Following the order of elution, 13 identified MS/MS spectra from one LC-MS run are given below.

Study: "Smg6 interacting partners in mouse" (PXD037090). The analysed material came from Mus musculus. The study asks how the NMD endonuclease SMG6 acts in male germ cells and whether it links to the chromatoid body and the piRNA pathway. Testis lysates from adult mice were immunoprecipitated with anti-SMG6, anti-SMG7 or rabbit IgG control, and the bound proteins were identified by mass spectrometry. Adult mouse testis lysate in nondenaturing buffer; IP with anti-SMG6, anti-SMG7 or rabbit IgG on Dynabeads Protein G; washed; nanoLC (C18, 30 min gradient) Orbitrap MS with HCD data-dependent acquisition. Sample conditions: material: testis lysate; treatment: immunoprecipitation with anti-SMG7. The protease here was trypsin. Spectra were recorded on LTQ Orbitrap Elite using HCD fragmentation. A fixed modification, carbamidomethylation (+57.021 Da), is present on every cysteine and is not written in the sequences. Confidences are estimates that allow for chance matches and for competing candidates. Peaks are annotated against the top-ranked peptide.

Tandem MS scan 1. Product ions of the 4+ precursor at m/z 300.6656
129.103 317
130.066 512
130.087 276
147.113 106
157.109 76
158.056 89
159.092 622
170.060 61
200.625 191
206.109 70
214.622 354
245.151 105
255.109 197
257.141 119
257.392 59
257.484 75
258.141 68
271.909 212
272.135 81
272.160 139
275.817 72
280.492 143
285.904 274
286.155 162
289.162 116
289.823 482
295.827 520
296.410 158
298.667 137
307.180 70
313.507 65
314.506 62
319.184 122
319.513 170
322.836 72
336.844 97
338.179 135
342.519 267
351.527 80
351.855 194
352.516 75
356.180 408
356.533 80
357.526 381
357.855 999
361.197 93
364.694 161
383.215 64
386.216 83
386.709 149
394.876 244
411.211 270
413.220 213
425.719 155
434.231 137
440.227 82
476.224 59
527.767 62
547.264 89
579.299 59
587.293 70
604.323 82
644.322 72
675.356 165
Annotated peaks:
147.113  y1 +K
245.151  y3²⁺ +RW
604.323  y4 +D
675.356  y5 +A
338.179  y5²⁺
386.709  y6²⁺ +P
258.141  y6³⁺
271.909  y8⁴⁺ +RR
272.135  b2 +DR
214.622  b3²⁺ +R
298.667  b5²⁺ +PA
356.180  b6²⁺ +D
434.231  b7²⁺ +R
289.823  b7³⁺
351.855  b8³⁺ +W
129.103  y1-H2O
130.087  y1-NH3
587.293  y4-NH3
255.109  b2-NH3
411.211  b3-NH3
206.109  b3-NH3²⁺
579.299  b5-NH3
425.719  b7-NH3²⁺
296.410  p-NH3⁴⁺
440.227  internal RPAD
159.092  imm(W)
272.160  y8⁴⁺ 13C
Best hit: DRRPADRWK, probability 99%

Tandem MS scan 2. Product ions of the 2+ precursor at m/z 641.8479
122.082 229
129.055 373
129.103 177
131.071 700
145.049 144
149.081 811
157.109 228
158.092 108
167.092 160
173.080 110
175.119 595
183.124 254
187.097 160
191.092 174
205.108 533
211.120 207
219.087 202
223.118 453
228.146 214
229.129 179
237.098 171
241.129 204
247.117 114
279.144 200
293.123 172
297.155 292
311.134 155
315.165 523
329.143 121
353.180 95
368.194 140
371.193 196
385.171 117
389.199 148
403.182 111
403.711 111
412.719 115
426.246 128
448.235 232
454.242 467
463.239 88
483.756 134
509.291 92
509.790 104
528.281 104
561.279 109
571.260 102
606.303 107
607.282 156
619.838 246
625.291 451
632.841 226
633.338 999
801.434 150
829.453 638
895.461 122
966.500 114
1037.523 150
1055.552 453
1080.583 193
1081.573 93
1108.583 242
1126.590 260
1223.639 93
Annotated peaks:
175.119  y1 +R
829.453  y9
1055.552  y11 +PE
528.281  y11²⁺
1126.590  y12 +A
228.146  b2 +RA
454.242  b4 +PE
412.719  b8²⁺
895.461  b9 +A
448.235  b9²⁺
966.500  b10 +A
483.756  b10²⁺
1108.583  b12 +AA
157.109  y1-H2O
158.092  y1-NH3
229.129  y2-NH3
211.120  b2-NH3
368.194  b7-H2O²⁺
403.711  b8-H2O²⁺
426.246  a4
1080.583  a12
632.841  p-H2O²⁺
633.338  p-NH3²⁺
315.165  internal TAAA
371.193  internal PTTA
Best hit: RAPEPTTAAAAAR, probability 99%

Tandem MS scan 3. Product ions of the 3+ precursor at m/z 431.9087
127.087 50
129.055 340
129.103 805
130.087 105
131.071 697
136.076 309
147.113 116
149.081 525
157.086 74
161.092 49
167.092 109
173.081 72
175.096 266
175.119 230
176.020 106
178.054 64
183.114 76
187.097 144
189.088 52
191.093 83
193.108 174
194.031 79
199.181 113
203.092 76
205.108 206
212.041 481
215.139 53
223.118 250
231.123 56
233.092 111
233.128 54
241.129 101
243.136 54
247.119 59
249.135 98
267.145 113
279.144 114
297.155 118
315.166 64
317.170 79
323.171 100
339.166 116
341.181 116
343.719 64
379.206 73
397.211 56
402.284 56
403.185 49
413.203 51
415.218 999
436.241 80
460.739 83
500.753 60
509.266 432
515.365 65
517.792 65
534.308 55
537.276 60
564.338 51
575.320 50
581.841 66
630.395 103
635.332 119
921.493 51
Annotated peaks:
147.113  y1 +K
436.241  y4 +STT
564.338  y5 +K
921.493  y8 +EEV
517.792  y9²⁺ +I
581.841  y10²⁺ +K
129.103  y1-H2O
130.087  y1-NH3
Best hit: MKIEEVKSTTK, probability 90%

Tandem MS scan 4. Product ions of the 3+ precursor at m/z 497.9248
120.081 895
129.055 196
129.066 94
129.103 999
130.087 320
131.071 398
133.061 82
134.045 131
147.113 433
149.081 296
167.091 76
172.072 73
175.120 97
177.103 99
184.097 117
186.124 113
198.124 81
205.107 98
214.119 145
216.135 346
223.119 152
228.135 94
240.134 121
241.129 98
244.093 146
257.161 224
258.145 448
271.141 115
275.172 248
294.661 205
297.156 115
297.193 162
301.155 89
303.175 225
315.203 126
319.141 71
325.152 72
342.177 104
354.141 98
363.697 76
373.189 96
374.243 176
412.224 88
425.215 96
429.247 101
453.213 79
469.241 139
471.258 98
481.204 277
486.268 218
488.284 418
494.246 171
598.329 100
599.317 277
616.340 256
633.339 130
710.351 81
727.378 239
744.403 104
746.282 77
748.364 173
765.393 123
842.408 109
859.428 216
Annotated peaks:
147.113  y1 +K
275.172  y2 +Q
374.243  y3 +V
488.284  y4 +N
616.340  y5 +Q
744.403  y6 +Q
859.428  y7 +D
216.135  b2 +SK
315.203  b3 +V
429.247  b4 +N
486.268  b5 +G
633.339  b6 +F
748.364  b7 +D
129.103  y1-H2O
130.087  y1-NH3
257.161  y2-H2O
258.145  y2-NH3
471.258  y4-NH3
599.317  y5-NH3
727.378  y6-NH3
842.408  y7-NH3
198.124  b2-H2O
297.193  b3-H2O
412.224  b4-NH3
469.241  b5-NH3
172.072  internal NG
186.124  internal VN-CO
214.119  internal VN
228.135  internal VQ
244.093  internal DQ
271.141  internal VNG
319.141  internal NGF
342.177  internal QNV
120.081  imm(F)
Best hit: SKVNGFDQQNVQK, probability 99%

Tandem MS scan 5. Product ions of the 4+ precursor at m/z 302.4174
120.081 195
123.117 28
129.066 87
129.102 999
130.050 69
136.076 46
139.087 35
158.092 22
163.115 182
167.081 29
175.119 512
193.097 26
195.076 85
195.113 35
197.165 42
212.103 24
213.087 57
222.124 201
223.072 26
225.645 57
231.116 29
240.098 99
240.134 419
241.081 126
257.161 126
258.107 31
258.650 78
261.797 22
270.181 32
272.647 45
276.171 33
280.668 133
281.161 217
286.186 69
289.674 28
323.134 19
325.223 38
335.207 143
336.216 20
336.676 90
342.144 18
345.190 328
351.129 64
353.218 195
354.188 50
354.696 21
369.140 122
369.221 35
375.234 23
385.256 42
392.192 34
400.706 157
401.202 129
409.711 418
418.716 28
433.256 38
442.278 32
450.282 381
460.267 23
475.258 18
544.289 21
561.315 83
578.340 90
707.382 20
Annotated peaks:
175.119  y1 +R
450.282  y3 +FK
225.645  y3²⁺
578.340  y4 +Q
289.674  y4²⁺
707.382  y5 +E
418.716  y6²⁺ +E
475.258  y7²⁺ +L
158.092  y1-NH3
286.186  y2-NH3
433.256  y3-NH3
561.315  y4-NH3
281.161  y4-NH3²⁺
345.190  y5-H2O²⁺
409.711  y6-H2O²⁺
240.134  b2-H2O
353.218  b3-H2O
240.098  internal EQ-H2O
258.107  internal EQ
276.171  internal FK
120.081  imm(F)
Best hit: EKLEEQFKR, probability 99%

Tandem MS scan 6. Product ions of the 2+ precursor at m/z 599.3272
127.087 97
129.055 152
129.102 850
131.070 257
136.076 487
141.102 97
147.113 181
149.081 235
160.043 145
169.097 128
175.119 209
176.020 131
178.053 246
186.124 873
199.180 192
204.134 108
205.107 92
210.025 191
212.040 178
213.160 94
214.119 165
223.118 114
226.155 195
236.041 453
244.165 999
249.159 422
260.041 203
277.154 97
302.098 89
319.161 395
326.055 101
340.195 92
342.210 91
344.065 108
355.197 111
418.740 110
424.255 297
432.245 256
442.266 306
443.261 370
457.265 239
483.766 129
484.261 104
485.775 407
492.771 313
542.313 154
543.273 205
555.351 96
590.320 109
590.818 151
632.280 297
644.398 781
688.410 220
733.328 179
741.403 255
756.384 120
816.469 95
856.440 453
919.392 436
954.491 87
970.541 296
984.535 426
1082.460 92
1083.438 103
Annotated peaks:
147.113  y1 +K
244.165  y2 +P
442.266  y4 +PT
555.351  y5 +I
856.440  y8 +DGE
984.535  y9 +K
492.771  y9²⁺
214.119  b2 +NV
342.210  b3 +K
756.384  b7
954.491  b9 +PT
129.102  y1-H2O
226.155  y2-H2O
424.255  y4-H2O
483.766  y9-H2O²⁺
484.261  y9-NH3²⁺
186.124  a2
590.320  p-H2O²⁺
590.818  p-NH3²⁺
302.098  internal DGE
Best hit: NVKDGEIPTPK, probability 99%
Another precursor seems to contribute: IYGETPEACR [z=2] - y1 175.119, b2 277.154, y5 632.280, y6 733.328, y8 919.392, y9 1082.460

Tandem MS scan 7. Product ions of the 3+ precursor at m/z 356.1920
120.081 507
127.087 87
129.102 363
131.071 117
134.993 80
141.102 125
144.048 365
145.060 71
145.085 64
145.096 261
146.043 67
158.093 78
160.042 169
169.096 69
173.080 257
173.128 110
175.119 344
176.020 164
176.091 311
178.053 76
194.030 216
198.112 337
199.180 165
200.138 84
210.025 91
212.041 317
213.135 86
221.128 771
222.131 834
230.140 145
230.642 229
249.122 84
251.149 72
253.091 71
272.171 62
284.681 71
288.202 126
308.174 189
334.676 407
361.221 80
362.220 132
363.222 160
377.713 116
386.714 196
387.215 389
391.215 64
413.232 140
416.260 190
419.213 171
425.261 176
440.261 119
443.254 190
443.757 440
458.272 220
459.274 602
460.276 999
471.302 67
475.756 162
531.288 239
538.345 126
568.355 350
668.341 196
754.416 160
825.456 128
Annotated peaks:
175.119  y1 +R
288.202  y2 +I
425.261  y3 +H
213.135  y3²⁺
538.345  y4 +L
754.416  y6 +SE
377.713  y6²⁺
825.456  y7 +A
413.232  y7²⁺
308.174  y8³⁺ +P
145.060  b2 +SG
158.093  y1-NH3
Best hit: SGPASELHIR, probability 90%

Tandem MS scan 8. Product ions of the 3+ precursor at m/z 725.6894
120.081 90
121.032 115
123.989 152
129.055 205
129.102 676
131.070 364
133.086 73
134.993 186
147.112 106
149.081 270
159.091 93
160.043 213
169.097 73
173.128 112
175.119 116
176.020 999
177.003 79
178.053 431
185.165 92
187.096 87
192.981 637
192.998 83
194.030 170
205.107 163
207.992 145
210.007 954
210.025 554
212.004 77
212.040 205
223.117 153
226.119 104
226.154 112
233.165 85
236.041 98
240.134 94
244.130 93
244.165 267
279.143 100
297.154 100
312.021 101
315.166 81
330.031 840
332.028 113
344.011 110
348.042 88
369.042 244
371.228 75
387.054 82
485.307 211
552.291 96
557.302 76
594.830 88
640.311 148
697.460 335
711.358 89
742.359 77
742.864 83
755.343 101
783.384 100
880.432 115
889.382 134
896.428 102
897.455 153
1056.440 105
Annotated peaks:
147.112  y1 +K
244.165  y2 +P
552.291  y5 +GNH
896.428  y8 +SEQ
1056.440  y9 +C
880.432  y15²⁺
640.311  b11²⁺
129.102  y1-H2O
226.154  y2-H2O
120.081  imm(F)
Best hit: ATDKSFVEKLCSEQGNHPK, probability 90%

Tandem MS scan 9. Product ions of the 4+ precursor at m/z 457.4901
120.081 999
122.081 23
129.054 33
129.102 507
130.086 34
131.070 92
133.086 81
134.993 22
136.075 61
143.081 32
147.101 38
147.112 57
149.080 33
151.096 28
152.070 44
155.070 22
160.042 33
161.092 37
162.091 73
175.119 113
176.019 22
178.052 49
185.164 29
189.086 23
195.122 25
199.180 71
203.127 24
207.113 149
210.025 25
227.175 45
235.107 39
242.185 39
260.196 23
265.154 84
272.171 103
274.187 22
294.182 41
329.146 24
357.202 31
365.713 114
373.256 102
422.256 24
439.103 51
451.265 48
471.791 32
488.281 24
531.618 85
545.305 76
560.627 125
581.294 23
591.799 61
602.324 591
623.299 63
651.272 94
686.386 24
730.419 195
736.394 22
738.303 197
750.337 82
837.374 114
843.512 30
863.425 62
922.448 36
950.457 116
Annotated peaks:
175.119  y1 +R
274.187  y2 +V
373.256  y3 +V
488.281  y4 +D
545.305  y5 +G
602.324  y6 +G
730.419  y7 +K
365.713  y7²⁺
422.256  y8²⁺ +L
471.791  y9²⁺ +V
531.618  y14³⁺
560.627  y15³⁺ +S
235.107  b2 +FS
357.202  y7-NH3²⁺
623.299  b5-H2O
207.113  a2
242.185  internal LK
329.146  internal GGDV
120.081  imm(F)
136.075  imm(Y)
Best hit: FSSYREDVLKGGDVVR, probability 99%

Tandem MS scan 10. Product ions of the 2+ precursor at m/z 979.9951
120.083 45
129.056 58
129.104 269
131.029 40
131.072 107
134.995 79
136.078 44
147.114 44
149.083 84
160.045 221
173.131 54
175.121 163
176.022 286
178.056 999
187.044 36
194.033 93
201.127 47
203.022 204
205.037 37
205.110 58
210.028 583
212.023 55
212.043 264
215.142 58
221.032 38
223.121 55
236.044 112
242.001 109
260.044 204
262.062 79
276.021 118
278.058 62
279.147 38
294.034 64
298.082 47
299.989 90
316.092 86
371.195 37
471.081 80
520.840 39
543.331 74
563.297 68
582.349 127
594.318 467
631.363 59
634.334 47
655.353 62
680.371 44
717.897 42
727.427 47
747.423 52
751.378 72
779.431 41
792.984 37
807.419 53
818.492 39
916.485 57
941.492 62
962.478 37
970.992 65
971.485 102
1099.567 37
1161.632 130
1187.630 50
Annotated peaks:
175.121  y1 +R
631.363  y6
1187.630  y11
594.318  y11²⁺
751.378  y14²⁺ +QAD
201.127  b2 +SL
1099.567  y10-NH3
173.131  a2
970.992  p-H2O²⁺
971.485  p-NH3²⁺
Best hit: SLQEQADAAEERAGSLQR, probability 90%

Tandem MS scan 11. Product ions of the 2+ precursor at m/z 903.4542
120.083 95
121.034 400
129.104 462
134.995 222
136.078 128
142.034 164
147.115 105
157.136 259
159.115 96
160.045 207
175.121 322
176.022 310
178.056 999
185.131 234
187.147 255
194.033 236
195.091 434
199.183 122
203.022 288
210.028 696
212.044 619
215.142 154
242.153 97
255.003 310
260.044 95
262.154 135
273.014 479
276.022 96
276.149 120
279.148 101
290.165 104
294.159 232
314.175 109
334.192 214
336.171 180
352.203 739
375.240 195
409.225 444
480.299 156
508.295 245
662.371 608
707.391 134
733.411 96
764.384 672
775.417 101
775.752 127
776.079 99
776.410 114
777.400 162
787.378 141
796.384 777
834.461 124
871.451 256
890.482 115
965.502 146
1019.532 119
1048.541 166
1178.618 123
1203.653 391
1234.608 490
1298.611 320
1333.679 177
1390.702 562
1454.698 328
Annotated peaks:
175.121  y1 +R
262.154  y2 +S
375.240  y3 +L
733.411  y6 +QMV
834.461  y7 +T
965.502  y8 +M
1298.611  y11 +GEM[Oxidation]
1454.698  y13 +GV
796.384  y14²⁺ +H
215.142  b2 +TI
352.203  b3 +H
409.225  b4 +G
508.295  b5 +V
1048.541  y9-CH4SO
1234.608  y11-CH4SO
1333.679  y12-CH4SO
1390.702  y13-CH4SO
764.384  y14-CH4SO²⁺
787.378  y14-H2O²⁺
334.192  b3-H2O
777.400  b8-CH4SO
187.147  a2
480.299  a5
871.451  p-CH4SO²⁺
294.159  internal HGV
Best hit: TIHGVGEM[Oxidation]MTQMVLSR, probability 85%

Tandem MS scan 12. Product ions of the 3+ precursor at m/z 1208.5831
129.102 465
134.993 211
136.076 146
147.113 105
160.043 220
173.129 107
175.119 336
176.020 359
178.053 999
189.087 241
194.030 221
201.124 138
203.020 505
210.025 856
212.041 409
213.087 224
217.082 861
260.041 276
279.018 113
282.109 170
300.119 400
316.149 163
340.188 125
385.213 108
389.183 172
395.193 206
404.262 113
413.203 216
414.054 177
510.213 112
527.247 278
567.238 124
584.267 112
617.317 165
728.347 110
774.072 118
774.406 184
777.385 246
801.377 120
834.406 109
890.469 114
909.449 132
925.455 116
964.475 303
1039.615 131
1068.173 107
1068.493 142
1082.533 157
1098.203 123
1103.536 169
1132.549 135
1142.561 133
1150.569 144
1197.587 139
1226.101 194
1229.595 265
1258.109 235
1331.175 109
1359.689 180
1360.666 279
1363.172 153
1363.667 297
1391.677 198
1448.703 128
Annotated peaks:
175.119  y1 +R
404.262  y3 +TK
1142.561  y9
1229.595  y22²⁺
1258.109  y23²⁺ +G
1363.172  y25²⁺ +PL
1391.677  y26²⁺ +G
1448.703  y27²⁺ +N
1103.536  y31³⁺
217.082  b2 +SE
316.149  b3 +V
413.203  b4 +P
728.347  b7 +DSL
1197.587  y22-CH4SO²⁺
1226.101  y23-CH4SO²⁺
1331.175  y25-CH4SO²⁺
1359.689  y26-CH4SO²⁺
395.193  b4-H2O
510.213  b5-H2O
189.087  a2
282.109  internal PDS-H2O
300.119  internal PDS
527.247  internal PDSLN
584.267  internal PDSLNG
1363.667  y25²⁺ 13C
Best hit: SEVPDSLNGPLGPSEASIASNLQAM[Oxidation]STQM[Oxidation]FQTKR, probability 90%

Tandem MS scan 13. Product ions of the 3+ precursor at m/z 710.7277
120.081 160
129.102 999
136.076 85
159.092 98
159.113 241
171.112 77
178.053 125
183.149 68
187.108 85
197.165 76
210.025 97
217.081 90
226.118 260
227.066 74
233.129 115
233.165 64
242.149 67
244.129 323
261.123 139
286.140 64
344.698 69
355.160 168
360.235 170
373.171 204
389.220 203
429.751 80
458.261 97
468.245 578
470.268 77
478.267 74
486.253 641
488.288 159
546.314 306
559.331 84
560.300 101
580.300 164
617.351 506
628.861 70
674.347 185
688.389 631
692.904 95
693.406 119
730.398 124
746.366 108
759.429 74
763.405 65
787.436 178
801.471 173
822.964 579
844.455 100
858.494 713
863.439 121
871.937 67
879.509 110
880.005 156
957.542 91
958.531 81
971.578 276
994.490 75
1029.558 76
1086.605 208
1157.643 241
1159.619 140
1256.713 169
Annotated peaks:
617.351  y5
858.494  y7 +LQ
429.751  y7²⁺
971.578  y8 +L
1256.713  y10 +ER
628.861  y10²⁺
674.347  b6
787.436  b7 +L
580.300  b10²⁺ +SER
486.253  y4-H2O
244.129  y4-NH3²⁺
759.429  a7
Best hit: HGHVRSLSERLLQLSLER, probability 90%